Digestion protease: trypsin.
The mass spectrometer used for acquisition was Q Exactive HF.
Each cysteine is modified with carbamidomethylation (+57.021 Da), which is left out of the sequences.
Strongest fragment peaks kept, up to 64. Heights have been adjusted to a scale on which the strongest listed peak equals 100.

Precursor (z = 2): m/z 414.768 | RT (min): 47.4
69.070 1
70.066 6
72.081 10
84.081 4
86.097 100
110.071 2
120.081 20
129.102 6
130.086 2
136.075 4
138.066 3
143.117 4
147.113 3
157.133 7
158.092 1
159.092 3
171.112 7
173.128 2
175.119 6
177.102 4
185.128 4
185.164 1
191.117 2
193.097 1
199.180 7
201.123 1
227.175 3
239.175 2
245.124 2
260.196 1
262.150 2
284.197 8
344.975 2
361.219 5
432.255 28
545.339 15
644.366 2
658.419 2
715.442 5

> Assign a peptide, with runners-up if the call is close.
1) LGLIAVSR: 0.99

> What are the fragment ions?
86.097 immonium L/I | 432.255 y4 | 545.339 y5 | 72.081 immonium V | 284.197 b3 | 199.180 internal LI-CO | 171.112 b2 | 157.133 internal IA-CO | 175.119 y1 | 361.219 y3 | 715.442 y7 | 143.117 a2 | 185.128 internal IA | 227.175 internal LI | 245.124 y2-NH3 | 658.419 y6 | 262.150 y2 | 158.092 y1-NH3

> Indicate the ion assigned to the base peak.
At m/z 86.097: immonium L/I, corresponding to the immonium ion of leucine or isoleucine.